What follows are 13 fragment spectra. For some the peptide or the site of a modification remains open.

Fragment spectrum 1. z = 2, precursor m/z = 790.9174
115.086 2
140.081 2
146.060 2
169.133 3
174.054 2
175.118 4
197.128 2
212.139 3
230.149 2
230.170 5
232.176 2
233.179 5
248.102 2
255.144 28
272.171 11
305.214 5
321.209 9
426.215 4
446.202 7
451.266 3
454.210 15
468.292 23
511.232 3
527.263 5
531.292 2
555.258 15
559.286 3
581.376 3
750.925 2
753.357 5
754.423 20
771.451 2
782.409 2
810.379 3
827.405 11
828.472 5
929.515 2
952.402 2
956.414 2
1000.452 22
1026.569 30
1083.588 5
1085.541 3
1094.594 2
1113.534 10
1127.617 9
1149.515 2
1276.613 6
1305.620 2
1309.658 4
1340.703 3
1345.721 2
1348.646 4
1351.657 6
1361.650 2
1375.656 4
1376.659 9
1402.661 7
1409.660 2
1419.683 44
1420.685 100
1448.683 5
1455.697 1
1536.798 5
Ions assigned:
internal-PV-CO 169.133
y1 175.118
internal-PV 197.128
internal-GW[+3.9949] 248.102
y2-NH3 255.144
y2 272.171
cleaved tag 305.214
a1 426.215
internal-PTGW[+3.9949] 446.202
y4-NH3 451.266
b1 454.210
y4 468.292
a2 527.263
b2 555.258
internal-PTGW[+3.9949]I 559.286
y5 581.376
b4 753.357
y6-NH3 754.423
y6 771.451
b5 810.379
y7 828.472
y8 929.515
b6 1000.452
y9 1026.569
a7 1085.541
b7 1113.534
y10 1127.617
b9 1309.658
Matches: {"[+304.2071]-C[+45.9877]TPTGW[+3.9949]IPVPR": 0.40}

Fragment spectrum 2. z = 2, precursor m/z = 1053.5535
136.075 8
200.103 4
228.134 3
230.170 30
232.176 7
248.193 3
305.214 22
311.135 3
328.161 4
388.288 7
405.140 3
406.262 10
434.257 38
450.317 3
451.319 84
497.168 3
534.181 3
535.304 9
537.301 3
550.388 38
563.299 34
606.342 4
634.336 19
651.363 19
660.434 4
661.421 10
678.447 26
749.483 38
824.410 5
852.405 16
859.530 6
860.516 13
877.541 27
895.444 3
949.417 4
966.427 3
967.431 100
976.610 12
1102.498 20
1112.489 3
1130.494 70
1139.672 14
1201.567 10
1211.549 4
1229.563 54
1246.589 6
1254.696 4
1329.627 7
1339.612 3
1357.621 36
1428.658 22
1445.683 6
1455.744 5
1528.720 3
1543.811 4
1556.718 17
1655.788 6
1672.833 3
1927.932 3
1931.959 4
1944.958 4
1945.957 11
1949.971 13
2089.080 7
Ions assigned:
immonium Y 136.075
internal-QA 200.103
internal-VQ 228.134
cleaved tag 305.214
internal-QAQ 328.161
internal-AW[+31.9898]D 405.140
a1 406.262
b1 434.257
y1 451.319
internal-W[+31.9898]DY 497.168
internal-EAW[+31.9898]D 534.181
a2 535.304
y2 550.388
b2 563.299
a3 606.342
b3 634.336
y3-H2O 660.434
y3-NH3 661.421
y3 678.447
y4 749.483
a4 824.410
b4 852.405
y5-NH3 860.516
y5 877.541
b5-H2O 949.417
b5 967.431
y6 976.610
a6 1102.498
b6-H2O 1112.489
b6 1130.494
y7 1139.672
a7 1201.567
b7-H2O 1211.549
b7 1229.563
y8 1254.696
a8 1329.627
b8-H2O 1339.612
b8 1357.621
b9 1428.658
y9-NH3 1455.744
a10 1528.720
y10 1543.811
b10 1556.718
b11 1655.788
Matches: {"[+304.2071]-EEAW[+31.9898]DYVQAQVK[+304.2071]": 0.90}

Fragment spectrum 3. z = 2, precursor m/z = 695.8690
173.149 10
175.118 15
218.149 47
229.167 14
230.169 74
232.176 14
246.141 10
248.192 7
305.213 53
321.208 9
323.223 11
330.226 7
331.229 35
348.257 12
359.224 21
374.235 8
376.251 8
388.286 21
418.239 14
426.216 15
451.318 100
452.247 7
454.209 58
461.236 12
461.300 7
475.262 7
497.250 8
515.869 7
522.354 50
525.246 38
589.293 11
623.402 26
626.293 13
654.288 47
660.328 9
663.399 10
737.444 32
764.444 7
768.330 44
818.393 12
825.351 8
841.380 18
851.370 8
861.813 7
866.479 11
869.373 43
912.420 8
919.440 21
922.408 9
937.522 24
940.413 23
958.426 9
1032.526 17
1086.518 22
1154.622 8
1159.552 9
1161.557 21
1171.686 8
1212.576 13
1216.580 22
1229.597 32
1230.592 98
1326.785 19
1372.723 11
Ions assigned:
cleaved tag 305.213
a1 426.216
y1 451.318
b1 454.209
a2 497.250
y2 522.354
b2 525.246
y3 623.402
a3 626.293
b3 654.288
y4 737.444
b4 768.330
a5 841.380
b5-H2O 851.370
y5 866.479
b5 869.373
a6 912.420
b6-H2O 922.408
y6 937.522
b6 940.413
Matches: {"[+304.2071]-C[+45.9877]AENTAK[+304.2071]": 0.90}

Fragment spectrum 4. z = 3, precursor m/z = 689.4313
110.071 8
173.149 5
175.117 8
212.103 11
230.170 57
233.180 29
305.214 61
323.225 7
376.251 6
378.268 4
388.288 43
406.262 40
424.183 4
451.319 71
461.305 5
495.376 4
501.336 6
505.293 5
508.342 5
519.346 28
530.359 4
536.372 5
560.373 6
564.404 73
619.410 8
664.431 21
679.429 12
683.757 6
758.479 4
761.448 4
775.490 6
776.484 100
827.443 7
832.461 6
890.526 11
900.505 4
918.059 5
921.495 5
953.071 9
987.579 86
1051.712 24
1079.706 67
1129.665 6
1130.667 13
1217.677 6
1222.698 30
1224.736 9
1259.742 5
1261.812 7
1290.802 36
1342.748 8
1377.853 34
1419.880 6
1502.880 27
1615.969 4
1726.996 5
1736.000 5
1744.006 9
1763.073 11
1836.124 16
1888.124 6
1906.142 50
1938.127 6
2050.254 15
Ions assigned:
internal-PN 212.103
cleaved tag 305.214
a1 378.268
b1 406.262
internal-PNPD 424.183
y1 451.319
b2-H2O 501.336
b2 519.346
internal-K[+304.2071]P 530.359
y2 564.404
a3 619.410
y3 679.429
parent-NH3³⁺ 683.757
y4-H2O 758.479
y4 776.484
y5 890.526
y6 987.579
a4 1051.712
b4 1079.706
b6 1290.802
y7 1419.880
b8 1502.880
b9 1615.969
Matches: {"[+304.2071]-TLQK[+304.2071]PNPDLK[+304.2071]": 0.99}

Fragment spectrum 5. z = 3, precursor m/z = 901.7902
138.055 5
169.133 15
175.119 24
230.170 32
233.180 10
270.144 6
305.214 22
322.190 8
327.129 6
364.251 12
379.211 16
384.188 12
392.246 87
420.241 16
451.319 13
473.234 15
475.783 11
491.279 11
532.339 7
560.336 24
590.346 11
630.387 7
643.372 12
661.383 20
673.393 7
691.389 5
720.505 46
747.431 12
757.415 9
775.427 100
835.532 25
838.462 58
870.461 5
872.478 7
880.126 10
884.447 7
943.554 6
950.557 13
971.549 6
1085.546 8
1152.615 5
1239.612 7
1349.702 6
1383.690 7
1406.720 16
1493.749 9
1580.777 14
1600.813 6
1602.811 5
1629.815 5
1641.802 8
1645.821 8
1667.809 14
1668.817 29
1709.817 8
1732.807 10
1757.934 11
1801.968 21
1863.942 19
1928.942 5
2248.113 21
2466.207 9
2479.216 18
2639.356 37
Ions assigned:
y1 175.119
internal-PAT 270.144
cleaved tag 305.214
a1 364.251
internal-PATN 384.188
b1 392.246
y5²⁺ 475.783
a3 532.339
b3 560.336
b4-H2O 643.372
b4 661.383
y3 720.505
a5 747.431
b5-H2O 757.415
b5 775.427
y4 835.532
b6 872.478
parent-CH4SO³⁺ 880.126
a7 943.554
y5 950.557
b7 971.549
y7 1152.615
y10-CH4SO 1349.702
y11-CH4SO 1406.720
y12-CH4SO 1493.749
y13-CH4SO 1580.777
y14-CH4SO 1667.809
y14-CH4SO+i 1668.817
y16-CH4SO 1863.942
Matches: {"[+304.2071]-SPATNPVSSSGGGM[+15.9949]SDDDK[+304.2071]IR as its M+1 isotope": 0.99}

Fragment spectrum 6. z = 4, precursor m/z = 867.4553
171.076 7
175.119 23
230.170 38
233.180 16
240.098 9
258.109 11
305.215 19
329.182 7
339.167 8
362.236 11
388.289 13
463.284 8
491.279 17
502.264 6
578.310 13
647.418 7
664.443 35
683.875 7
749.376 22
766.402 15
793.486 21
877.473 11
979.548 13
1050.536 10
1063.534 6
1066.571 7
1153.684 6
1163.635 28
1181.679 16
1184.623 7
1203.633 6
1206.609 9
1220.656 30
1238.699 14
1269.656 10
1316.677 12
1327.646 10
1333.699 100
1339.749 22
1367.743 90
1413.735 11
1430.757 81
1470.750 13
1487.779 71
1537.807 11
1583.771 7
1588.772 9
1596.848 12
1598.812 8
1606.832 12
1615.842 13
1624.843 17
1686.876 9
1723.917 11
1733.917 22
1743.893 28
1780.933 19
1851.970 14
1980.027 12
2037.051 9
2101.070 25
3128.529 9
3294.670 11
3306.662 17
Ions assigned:
internal-P[+15.9949]G 171.076
y1 175.119
internal-P[+15.9949]GS-H2O 240.098
internal-P[+15.9949]GS 258.109
cleaved tag 305.215
b1 362.236
a2 463.284
b2 491.279
b3 578.310
y3-NH3 647.418
y3 664.443
b5 749.376
y4 793.486
y6 979.548
y19²⁺ 1050.536
a6 1153.684
y8 1163.635
b6 1181.679
y9-NH3 1203.633
y9 1220.656
b7 1238.699
y10-NH3 1316.677
y10 1333.699
a8 1339.749
b8 1367.743
y11-NH3 1413.735
y11 1430.757
y12-NH3 1470.750
y12 1487.779
b10 1537.807
a11 1596.848
y13-NH3 1598.812
b11-H2O 1606.832
y13 1615.842
b11 1624.843
y14 1686.876
b12 1723.917
y15 1743.893
b13 1780.933
b14 1851.970
b15 1980.027
b16 2037.051
Matches: {"[+304.2071]-GESGNK[+304.2071]GEP[+15.9949]GSVGAQGPP[+15.9949]GPSGEEGK[+304.2071]R": 0.75}

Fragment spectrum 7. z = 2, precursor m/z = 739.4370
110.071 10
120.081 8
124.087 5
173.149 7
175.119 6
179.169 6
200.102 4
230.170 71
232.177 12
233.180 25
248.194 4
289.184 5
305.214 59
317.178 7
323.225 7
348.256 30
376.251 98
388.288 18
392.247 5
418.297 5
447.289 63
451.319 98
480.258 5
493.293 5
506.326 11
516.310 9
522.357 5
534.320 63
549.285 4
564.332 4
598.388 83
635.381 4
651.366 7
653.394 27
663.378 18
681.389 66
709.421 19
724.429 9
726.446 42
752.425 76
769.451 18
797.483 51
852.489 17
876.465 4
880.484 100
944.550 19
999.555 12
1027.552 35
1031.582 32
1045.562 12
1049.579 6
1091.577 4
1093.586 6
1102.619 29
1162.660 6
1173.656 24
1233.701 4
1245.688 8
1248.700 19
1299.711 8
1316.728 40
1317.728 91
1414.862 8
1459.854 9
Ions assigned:
immonium F 120.081
internal-AQ 200.102
cleaved tag 305.214
a1 348.256
b1 376.251
b2 447.289
y1 451.319
a3 506.326
b3-H2O 516.310
b3 534.320
y2 598.388
a4 653.394
b4-H2O 663.378
b4 681.389
y3-NH3 709.421
a5 724.429
y3 726.446
b5 752.425
y4 797.483
a6 852.489
b6 880.484
y5 944.550
a7 999.555
b7 1027.552
y6 1031.582
y7 1102.619
Matches: {"[+304.2071]-AASFAQFK[+304.2071]": 0.99}

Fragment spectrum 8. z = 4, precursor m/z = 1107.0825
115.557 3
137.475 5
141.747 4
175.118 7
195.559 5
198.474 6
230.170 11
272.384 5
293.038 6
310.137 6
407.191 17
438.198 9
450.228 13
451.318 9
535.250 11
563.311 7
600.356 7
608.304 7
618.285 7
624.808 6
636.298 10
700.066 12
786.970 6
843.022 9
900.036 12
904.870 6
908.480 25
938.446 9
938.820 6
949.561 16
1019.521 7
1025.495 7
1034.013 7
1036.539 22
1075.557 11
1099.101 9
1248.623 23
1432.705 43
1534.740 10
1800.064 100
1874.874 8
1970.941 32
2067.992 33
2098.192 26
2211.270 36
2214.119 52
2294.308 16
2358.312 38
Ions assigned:
y1 175.118
internal-PPN[+0.9840] 310.137
internal-PPPN[+0.9840] 407.191
internal-PPN[+0.9840]Q 438.198
y4 450.228
internal-PPPN[+0.9840]Q 535.250
y5 563.311
y11²⁺ 624.808
internal-PPPN[+0.9840]QT 636.298
b11³⁺ 700.066
b7²⁺ 843.022
y8 908.480
y9-NH3 1019.521
y19-H2O²⁺ 1025.495
y9 1036.539
y11 1248.623
y13 1432.705
b8 1800.064
y18 1970.941
y19 2067.992
b11 2098.192
b12 2211.270
b13-CH4SO 2294.308
b13 2358.312
Matches: {"[+304.2071]-AK[+304.2071]DK[+304.2071]ESLDPSNLM[+15.9949]PPPN[+0.9840]QTPSPDQPFTLSTSR": 0.75, "[+304.2071]-AK[+304.2071]DK[+304.2071]ESLDPSNLM[+15.9949]PPPNQ[+0.9840]TPSPDQPFTLSTSR": 0.15}

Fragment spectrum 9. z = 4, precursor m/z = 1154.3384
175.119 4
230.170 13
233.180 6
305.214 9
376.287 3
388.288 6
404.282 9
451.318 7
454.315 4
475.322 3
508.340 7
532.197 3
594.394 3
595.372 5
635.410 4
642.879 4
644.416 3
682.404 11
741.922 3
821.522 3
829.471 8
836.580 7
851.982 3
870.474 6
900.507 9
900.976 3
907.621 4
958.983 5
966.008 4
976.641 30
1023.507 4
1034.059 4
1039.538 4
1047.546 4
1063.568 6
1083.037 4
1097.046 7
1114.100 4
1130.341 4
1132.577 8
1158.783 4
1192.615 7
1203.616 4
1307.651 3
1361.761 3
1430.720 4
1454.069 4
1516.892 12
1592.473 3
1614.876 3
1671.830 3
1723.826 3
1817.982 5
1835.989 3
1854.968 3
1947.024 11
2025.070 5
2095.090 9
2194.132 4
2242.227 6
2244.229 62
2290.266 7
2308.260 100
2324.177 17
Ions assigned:
cleaved tag 305.214
a1 376.287
b1 404.282
y1 451.318
b3²⁺ 454.315
y2 508.340
y3 595.372
b6²⁺ 642.879
b7-H3PO4²⁺ 644.416
y4 682.404
y5 829.471
b2 836.580
b11-H3PO4²⁺ 851.982
y10²⁺ 870.474
y6 900.507
b11²⁺ 900.976
b3 907.621
b4-H3PO4 976.641
b14-H3PO4²⁺ 1047.546
y7 1063.568
y8 1192.615
y17-NH3²⁺ 1203.616
y9 1307.651
b9-H3PO4 1516.892
b9 1614.876
b12-H3PO4 1817.982
y11 1854.968
b13-H3PO4 1947.024
y13 2025.070
y16 2324.177
Matches: {"[+304.2071]-VK[+304.2071]AS[+79.9663]PITNDGEDEFVPSDGLDK[+304.2071]DEYAFSSGK[+304.2071]": 0.98}

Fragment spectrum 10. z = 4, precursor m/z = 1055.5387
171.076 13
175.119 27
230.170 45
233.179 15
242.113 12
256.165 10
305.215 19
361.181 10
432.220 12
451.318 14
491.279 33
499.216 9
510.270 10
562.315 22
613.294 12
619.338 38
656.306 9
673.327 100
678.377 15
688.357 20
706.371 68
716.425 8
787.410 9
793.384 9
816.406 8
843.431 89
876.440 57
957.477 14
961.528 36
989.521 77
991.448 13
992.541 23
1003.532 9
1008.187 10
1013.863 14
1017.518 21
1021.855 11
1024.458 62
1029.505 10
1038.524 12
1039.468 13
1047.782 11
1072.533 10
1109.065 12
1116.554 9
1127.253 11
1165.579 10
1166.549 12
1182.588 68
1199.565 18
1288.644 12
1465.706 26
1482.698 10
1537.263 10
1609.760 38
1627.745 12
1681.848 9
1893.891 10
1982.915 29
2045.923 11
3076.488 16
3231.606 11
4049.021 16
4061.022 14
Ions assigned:
internal-P[+15.9949]G 171.076
y1 175.119
internal-GSP 242.113
cleaved tag 305.215
y3 361.181
y4 432.220
b2 491.279
internal-P[+15.9949]GAAGE 499.216
internal-PGANGL 510.270
b3 562.315
b4 619.338
y7 673.327
a5 678.377
b5-H2O 688.357
b5 706.371
internal-P[+15.9949]GP[+15.9949]K[+304.2071] 716.425
y9 843.431
b7 876.440
y10 957.477
a8 961.528
b8 989.521
y13 1182.588
y16 1465.706
y18 1609.760
Matches: {"[+304.2071]-GEAGSP[+15.9949]GIP[+15.9949]GP[+15.9949]K[+304.2071]GEDGK[+304.2071]DGSPGEPGANGLP[+15.9949]GAAGER": 0.40}

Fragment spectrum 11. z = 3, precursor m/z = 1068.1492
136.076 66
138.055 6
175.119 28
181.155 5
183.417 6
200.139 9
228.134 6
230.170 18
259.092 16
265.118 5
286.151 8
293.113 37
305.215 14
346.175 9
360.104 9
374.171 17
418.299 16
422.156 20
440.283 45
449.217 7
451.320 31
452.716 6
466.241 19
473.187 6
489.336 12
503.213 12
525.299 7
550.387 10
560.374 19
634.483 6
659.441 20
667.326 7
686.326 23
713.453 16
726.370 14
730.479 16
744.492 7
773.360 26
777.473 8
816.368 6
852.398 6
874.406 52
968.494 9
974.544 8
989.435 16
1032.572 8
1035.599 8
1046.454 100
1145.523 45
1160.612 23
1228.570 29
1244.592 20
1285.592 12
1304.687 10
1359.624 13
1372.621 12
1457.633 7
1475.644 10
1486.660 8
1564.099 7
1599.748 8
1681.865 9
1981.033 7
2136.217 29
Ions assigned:
immonium Y 136.076
y1 175.119
internal-NL-CO 200.139
internal-NL 228.134
internal-EE 259.092
internal-YE-CO 265.118
y2-NH3 286.151
internal-YE 293.113
cleaved tag 305.215
internal-EDD 360.104
internal-YEE 422.156
y3-NH3 449.217
y3 466.241
internal-LEDD 473.187
y5 686.326
y6 773.360
y7 874.406
y8 989.435
y9 1046.454
y10 1145.523
b7 1228.570
y11 1244.592
b8 1285.592
y12 1359.624
b9 1372.621
b10 1486.660
b11 1599.748
Matches: {"[+304.2071]-Q[-17.0265]VYEEEYGSNLEDDVVGDTSGYYQR": 0.60, "[+304.2071]-QVYEEEYGSN[-17.0265]LEDDVVGDTSGYYQR": 0.05}

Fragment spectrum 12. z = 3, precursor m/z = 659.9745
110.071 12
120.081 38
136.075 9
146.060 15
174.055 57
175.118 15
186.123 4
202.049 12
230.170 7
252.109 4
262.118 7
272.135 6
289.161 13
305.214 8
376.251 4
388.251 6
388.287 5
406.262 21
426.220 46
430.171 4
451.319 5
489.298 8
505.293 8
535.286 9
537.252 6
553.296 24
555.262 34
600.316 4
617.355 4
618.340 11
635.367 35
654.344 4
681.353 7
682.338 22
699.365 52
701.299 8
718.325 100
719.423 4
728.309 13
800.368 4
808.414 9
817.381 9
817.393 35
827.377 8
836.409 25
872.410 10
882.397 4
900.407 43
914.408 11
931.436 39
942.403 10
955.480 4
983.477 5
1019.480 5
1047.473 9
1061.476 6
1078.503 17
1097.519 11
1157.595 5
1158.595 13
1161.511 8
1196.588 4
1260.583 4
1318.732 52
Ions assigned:
immonium H 110.071
immonium F 120.081
immonium Y 136.075
y1 175.118
internal-HN 252.109
internal-FN 262.118
y2-NH3 272.135
y2 289.161
cleaved tag 305.214
b1 406.262
y3 426.220
internal-YEH 430.171
b2-CH4SO 489.298
b2-H2O 535.286
y4-H2O 537.252
b2 553.296
y4 555.262
b3-CH4SO 618.340
a3 654.344
b3 682.338
y5-NH3 701.299
y5 718.325
y6-NH3 800.368
y6 817.393
b4-CH4SO 836.409
a4 872.410
b4-H2O 882.397
b4 900.407
y7-NH3 914.408
y7 931.436
b5-CH4SO 983.477
a5 1019.480
b5 1047.473
y8-NH3 1061.476
y8 1078.503
b6-CH4SO 1097.519
b6 1161.511
b7-CH4SO 1196.588
b7 1260.583
Matches: {"[+304.2071]-TM[+15.9949]EW[+31.9898]FNVYEHNR": 0.90}

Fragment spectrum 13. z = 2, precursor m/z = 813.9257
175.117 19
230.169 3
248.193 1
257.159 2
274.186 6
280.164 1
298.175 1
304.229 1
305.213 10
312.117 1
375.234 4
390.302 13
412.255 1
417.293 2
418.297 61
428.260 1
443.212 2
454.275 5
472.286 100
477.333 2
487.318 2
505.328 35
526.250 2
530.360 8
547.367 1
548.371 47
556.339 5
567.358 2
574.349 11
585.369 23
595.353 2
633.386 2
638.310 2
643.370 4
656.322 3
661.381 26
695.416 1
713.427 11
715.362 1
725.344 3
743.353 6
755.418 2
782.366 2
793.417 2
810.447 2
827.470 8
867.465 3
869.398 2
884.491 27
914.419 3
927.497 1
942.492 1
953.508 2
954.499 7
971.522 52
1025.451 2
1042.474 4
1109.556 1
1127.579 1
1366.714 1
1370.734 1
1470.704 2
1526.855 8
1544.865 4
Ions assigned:
y1 175.117
y2-NH3 257.159
y2 274.186
internal-PTV-H2O 280.164
internal-PTV 298.175
cleaved tag 305.213
y3 375.234
a1 390.302
b1 418.297
y4-H2O 454.275
y4 472.286
a2 477.333
b2-H2O 487.318
b2 505.328
y5-H2O 567.358
y5 585.369
b3-H2O 638.310
b3 656.322
y6-H2O 695.416
y6 713.427
a4 715.362
b4-H2O 725.344
b4 743.353
b5-H2O 782.366
y7-NH3 810.447
y7 827.470
y8-NH3 867.465
y8 884.491
b6 914.419
y9-H2O 953.508
y9-NH3 954.499
y9 971.522
b7-NH3 1025.451
b7 1042.474
Matches: {"[+304.2071]-ISC[+47.9847]SGNQLPTVR": 0.40}

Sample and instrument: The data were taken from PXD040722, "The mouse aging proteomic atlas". The sample was sourced from Mus musculus. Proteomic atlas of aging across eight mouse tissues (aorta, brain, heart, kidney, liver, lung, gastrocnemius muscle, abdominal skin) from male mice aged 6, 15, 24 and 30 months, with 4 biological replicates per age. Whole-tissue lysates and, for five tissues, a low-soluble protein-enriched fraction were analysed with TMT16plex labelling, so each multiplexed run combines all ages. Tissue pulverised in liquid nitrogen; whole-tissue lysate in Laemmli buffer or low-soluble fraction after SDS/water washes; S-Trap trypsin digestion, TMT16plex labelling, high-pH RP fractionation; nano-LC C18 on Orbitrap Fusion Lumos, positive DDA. Digestion enzyme: trypsin. The data come from Orbitrap Fusion Lumos.